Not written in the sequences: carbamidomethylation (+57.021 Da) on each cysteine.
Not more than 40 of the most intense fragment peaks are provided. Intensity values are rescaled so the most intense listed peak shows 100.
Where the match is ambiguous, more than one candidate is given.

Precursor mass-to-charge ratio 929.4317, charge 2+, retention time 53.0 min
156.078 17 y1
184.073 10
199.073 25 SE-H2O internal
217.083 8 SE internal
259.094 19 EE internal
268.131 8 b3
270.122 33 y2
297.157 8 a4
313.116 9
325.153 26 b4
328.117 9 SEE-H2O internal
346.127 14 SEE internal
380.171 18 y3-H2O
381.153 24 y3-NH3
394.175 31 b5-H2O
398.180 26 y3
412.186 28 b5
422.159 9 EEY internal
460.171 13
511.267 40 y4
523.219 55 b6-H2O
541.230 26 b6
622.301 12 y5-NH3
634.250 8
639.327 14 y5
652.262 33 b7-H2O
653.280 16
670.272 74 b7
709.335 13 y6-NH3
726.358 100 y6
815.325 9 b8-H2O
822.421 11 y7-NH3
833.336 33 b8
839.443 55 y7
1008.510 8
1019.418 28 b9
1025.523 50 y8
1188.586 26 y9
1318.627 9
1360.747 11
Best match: [Gln->pyro-Glu]-QVGGSEEYWLSQIQNH (confident, 99%)
PTMs: cyclisation to pyroglutamate on the N-terminus
Theoretical neutral mass: 1856.8329 Da
Precursor mass error: +8.6 ppm
Taxon: Homo sapiens

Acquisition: The analysed material came from Homo sapiens. Fragmentation type: HCD.